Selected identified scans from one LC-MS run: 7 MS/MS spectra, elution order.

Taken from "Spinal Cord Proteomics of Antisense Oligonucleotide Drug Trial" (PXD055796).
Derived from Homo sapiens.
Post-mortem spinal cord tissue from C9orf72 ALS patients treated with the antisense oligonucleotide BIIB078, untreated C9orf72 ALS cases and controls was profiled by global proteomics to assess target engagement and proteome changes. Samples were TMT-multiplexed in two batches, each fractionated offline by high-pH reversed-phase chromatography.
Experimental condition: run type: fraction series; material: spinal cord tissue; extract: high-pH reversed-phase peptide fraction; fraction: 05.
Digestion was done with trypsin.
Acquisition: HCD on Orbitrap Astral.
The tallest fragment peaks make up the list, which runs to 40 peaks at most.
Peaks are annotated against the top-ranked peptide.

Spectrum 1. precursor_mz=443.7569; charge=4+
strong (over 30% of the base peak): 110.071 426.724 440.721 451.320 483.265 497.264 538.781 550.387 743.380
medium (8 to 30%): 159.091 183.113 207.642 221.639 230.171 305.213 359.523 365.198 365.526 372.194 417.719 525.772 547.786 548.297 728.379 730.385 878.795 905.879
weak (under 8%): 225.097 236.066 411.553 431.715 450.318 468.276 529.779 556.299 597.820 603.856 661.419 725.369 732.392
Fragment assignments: 451.32 y1; 440.72 b4^2; 110.07 imm. H; 743.38 b3; 538.78 b6-18^2; 497.26 b5^2; 550.39 y2; 305.21 intact tag; 372.19 b3^2; 365.53 b6^3; 547.79 b6^2; 221.64 b1^2; 159.09 imm. W; 725.37 b3-18; 431.72 b4-18^2; 661.42 y3-17
Interpretation: (tmtpro)-HWDHLTQVK(tmtpro)
Assignment confidence: firm
Other candidates: none found
Theoretical neutral mass: 1771.0026 Da
Cleavages seen: 7 of 8
Taxon: Homo sapiens

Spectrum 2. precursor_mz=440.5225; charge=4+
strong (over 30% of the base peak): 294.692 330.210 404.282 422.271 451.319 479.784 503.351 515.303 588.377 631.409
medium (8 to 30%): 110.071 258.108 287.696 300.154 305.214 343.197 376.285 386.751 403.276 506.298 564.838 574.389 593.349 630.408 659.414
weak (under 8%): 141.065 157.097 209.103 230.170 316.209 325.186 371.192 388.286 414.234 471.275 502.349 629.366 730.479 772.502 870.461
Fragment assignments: 451.32 y1; 588.38 y2; 294.69 y2^2; 330.21 y3^2; 659.41 y3; 386.75 y4^2; 305.21 intact tag; 110.07 imm. H; 772.50 y4
Interpretation: (tmtpro)-ALGSLPSGLAHK(tmtpro)
Assignment confidence: good
Other candidates: none found
Theoretical neutral mass: 1758.0649 Da
Cleavages seen: 4 of 11
Taxon: Homo sapiens

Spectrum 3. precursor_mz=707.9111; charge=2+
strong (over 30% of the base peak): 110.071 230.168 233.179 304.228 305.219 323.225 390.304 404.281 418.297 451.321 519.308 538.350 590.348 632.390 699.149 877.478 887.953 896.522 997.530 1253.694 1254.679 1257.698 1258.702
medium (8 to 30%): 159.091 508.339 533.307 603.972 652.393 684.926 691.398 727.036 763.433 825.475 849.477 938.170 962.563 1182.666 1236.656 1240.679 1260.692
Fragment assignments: 538.35 y2; 418.30 b1; 451.32 y1; 590.35 b3; 997.53 y6; 877.48 b5; 390.30 a1; 159.09 imm. W; 825.48 y4; 691.40 b4; 849.48 a5
Interpretation: (tmtpro)-IGDTWSK(tmtpro)
Assignment confidence: firm
Other candidates: none found
Theoretical neutral mass: 1413.8113 Da
Cleavages seen: 5 of 6
Taxon: Homo sapiens

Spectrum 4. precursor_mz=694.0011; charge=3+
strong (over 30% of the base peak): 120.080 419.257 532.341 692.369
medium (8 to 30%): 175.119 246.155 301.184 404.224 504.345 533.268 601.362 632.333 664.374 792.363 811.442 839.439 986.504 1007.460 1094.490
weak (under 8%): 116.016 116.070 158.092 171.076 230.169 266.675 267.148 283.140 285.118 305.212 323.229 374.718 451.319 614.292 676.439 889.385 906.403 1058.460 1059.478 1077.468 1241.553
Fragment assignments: 120.08 imm. F; 692.37 b3; 532.34 b2; 419.26 b1; 404.22 y4; 839.44 b4; 533.27 y5; 1094.49 y10; 792.36 y7; 632.33 y6; 175.12 y1; 986.50 b5; 1007.46 y9; 246.16 y2; 811.44 a4; 504.35 a2; 664.37 a3; 906.40 y8; 158.09 y1-17; 1241.55 y11; 1077.47 y10-17; 305.21 intact tag; 889.39 y8-17
Interpretation: (tmtpro)-NIC(cam)FFSTNC(cam)VEGTAR
Assignment confidence: firm
Other candidates: none found
Theoretical neutral mass: 2078.9838 Da
Cleavages seen: 13 of 14

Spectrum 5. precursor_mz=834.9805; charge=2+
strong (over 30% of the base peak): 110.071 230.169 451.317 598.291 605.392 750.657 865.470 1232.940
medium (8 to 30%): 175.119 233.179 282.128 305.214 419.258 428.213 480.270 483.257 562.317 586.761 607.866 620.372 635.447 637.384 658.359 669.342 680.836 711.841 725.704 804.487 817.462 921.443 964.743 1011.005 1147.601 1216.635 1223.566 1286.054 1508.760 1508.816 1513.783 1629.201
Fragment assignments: 451.32 y1; 635.45 y3; 305.21 intact tag; 1147.60 b7; 921.44 b5; 419.26 b1
Interpretation: (tmtpro)-NNSDWLLAK(tmtpro)
Assignment confidence: firm
Other candidates: none found
Theoretical neutral mass: 1667.9492 Da
Cleavages seen: 5 of 8
Taxon: Homo sapiens

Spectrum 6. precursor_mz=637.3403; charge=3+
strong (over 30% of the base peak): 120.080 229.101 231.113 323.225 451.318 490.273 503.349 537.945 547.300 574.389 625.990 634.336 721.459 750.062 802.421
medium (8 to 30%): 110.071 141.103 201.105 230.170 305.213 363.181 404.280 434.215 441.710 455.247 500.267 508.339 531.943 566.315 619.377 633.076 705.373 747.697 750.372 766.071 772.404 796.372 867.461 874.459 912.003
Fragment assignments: 120.08 imm. F; 802.42 y8; 574.39 b3; 634.34 y6; 503.35 b2; 547.30 y5; 721.46 b4; 434.22 y4; 363.18 y3; 404.28 b1; 305.21 intact tag; 705.37 y7
Interpretation: (tmtpro)-VVAFTGDNPASLAGMR
Assignment confidence: firm
Other candidates: none found
Theoretical neutral mass: 1909.0052 Da
Cleavages seen: 10 of 15
Taxon: Homo sapiens

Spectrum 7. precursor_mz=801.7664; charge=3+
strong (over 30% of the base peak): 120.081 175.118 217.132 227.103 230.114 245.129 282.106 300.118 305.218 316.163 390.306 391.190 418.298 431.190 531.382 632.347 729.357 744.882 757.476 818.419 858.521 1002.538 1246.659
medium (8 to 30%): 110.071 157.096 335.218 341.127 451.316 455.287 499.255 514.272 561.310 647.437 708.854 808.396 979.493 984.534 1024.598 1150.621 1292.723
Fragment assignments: 531.38 b2; 1246.66 y10; 818.42 y6; 300.12 internal-PSD; 390.31 a1; 175.12 y1; 418.30 b1; 316.16 internal-PFA; 120.08 imm. F; 757.48 b4; 245.13 internal-PF; 282.11 internal-PSD-18; 431.19 internal-DPFA; 632.35 y5; 227.10 internal-PE; 1002.54 y8; 217.13 internal-PF-28; 391.19 y3; 858.52 b5; 984.53 y8-18; 1024.60 b7-18
Interpretation: (tmtpro)-LLPETPSDPFAIWQITDR
Assignment confidence: firm
Other candidates: none found
Theoretical neutral mass: 2402.2807 Da
Cleavages seen: 10 of 17
Taxon: Homo sapiens